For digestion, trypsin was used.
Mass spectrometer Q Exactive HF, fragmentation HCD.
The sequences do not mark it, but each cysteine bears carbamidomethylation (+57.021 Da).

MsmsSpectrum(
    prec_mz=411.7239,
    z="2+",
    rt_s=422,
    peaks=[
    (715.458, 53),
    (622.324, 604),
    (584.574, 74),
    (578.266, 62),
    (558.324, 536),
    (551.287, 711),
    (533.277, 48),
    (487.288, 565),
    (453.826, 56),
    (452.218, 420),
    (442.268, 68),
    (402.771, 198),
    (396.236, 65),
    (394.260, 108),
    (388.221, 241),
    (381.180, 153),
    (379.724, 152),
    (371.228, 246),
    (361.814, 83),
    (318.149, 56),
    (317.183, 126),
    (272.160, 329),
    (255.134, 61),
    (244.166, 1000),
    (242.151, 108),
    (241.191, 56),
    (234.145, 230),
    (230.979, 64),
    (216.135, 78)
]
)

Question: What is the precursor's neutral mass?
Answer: Take the m/z, subtract 1.00728, multiply what remains by 2, and you get 821.433 Da.

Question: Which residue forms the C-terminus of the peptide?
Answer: Residue: lysine (K).

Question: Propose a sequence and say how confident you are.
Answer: K[Lactyl]AVAM[Oxidation]SK
Match confidence: probable, 90%
Other contenders: none in contention

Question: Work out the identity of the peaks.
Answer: a_2 (244.166), y_5 (551.287), y_6 (622.324), y_5-CH4SO (487.288), y_6-CH4SO (558.324), y_4 (452.218), b_2 (272.160), b_3 (371.228), y_4-CH4SO (388.221), y_2 (234.145), y_3 (381.180), parent-CH4SO++ (379.724), y_3-CH4SO (317.183), int. AVA (242.151), y_2-H2O (216.135), b_4 (442.268), b_2-NH3 (255.134), int. VAM[Oxidation] (318.149), y_5-H2O (533.277)